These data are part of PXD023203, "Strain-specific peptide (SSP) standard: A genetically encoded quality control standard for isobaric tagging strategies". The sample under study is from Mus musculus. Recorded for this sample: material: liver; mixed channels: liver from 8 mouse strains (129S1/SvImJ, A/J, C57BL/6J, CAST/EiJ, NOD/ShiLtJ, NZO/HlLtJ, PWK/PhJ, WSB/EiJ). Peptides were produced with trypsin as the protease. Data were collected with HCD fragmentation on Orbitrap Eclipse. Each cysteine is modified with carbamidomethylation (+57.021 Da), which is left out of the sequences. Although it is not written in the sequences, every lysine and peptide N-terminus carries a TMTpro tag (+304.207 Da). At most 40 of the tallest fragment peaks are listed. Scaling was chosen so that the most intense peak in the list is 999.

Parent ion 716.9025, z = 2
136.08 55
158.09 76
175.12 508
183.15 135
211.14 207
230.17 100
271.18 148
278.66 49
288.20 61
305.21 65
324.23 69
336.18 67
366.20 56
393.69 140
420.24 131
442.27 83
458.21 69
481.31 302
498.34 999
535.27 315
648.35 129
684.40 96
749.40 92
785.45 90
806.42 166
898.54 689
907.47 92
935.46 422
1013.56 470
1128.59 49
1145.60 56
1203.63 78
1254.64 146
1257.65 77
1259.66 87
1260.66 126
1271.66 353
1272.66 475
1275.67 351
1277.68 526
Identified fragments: y1 +R (175.12) | y2 +I (288.20) | y4 +PL (498.34) | y6 +GE (684.40) | y7 +T (785.45) | y8 +I (898.54) | y9 +D (1013.56) | b1 +D (420.24) | b2 +D (535.27) | b3 +I (648.35) | b4 +T (749.40) | b5 +G (806.42) | b6 +E (935.46) | b8 +PL (1145.60) | y1-17 (158.09) | y2-17 (271.18) | y4-17 (481.31) | a6 (907.47) | internal PL-28 (183.15) | internal PL (211.14) | internal PLI (324.23) | cleaved tag (305.21)
Putative peptide: DDITGEPLIR - 99%
Modifications: only the fixed ones
Molecular formula: C56[13C]7H106N14[15N]2O21
Monoisotopic mass: 1431.7894 Da
Precursor mass error: +0.7 ppm
Cleavages seen: 8 of 9
Source protein: Adenylate kinase 2, mitochondrial (Ak2, Q9WTP6)
Protein positions: 165-174
Taxon: Mus musculus